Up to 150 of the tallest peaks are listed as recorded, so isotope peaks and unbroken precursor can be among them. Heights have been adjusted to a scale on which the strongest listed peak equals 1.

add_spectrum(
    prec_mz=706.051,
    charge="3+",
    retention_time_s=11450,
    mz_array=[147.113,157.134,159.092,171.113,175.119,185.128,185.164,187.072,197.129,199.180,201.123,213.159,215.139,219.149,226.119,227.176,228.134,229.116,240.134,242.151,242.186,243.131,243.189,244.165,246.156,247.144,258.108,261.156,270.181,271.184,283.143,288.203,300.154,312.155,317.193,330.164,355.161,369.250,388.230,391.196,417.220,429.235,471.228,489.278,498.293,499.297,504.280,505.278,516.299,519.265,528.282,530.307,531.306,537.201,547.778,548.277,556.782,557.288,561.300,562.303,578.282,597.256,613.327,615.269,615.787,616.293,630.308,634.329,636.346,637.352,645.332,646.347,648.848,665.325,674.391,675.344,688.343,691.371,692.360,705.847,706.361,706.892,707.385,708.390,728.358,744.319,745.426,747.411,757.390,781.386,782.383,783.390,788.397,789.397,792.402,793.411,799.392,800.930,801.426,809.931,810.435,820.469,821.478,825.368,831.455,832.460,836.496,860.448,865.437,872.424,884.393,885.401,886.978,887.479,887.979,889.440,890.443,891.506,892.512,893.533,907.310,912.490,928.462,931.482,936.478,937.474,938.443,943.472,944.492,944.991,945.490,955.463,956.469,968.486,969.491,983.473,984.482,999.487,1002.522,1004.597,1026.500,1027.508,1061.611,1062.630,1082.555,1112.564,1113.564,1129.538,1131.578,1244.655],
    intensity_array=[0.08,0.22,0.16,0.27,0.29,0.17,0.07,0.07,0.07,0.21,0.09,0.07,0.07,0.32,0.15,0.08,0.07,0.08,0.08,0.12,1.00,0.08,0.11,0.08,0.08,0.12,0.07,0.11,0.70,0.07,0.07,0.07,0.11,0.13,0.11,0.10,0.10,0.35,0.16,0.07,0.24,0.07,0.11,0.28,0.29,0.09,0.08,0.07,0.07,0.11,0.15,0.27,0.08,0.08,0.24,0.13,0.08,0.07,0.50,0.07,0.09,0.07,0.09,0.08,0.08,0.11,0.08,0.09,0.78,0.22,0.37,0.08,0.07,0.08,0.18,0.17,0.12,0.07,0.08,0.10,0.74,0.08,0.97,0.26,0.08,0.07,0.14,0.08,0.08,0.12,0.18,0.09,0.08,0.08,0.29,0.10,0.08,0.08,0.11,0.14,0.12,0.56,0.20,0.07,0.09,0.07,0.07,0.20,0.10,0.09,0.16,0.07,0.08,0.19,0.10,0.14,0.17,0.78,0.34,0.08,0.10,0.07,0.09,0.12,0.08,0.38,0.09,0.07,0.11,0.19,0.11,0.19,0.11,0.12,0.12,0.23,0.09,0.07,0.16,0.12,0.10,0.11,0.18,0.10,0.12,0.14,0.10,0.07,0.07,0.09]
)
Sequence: (cam)-VIVEPTSGNTGIALAFTAAAR
Conf.: fair
Close rivals: nothing close
Explained peaks: 175.12 y_1 | 242.15 internal GIA | 242.19 a_2 | 243.19 a_2 iso1 | 246.16 y_2 | 270.18 b_2 | 271.18 b_2 iso1 | 317.19 y_3 | 369.25 b_3 | 388.23 y_4 | 391.20 internal AFTA | 489.28 y_5 | 498.29 b_4 | 499.30 b_4 iso1 | 636.35 y_6 | 637.35 y_6 iso1 | 800.93 y_17-18^2 | 801.43 y_17-17^2 | 809.93 y_17^2 | 810.44 y_17^2 iso1 | 820.47 y_8 | 821.48 y_8 iso1 | 891.51 y_9 | 892.51 y_9 iso1 | 936.48 b_9-18 | 1004.60 y_10 | 1061.61 y_11 | 1112.56 b_11 | 1113.56 b_11 iso1

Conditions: The sample: organism: Synechococcus; treatment: cyanophage infection. Protease for the digest: trypsin. The fragmentation method was HCD, and the measurements were made on Q Exactive.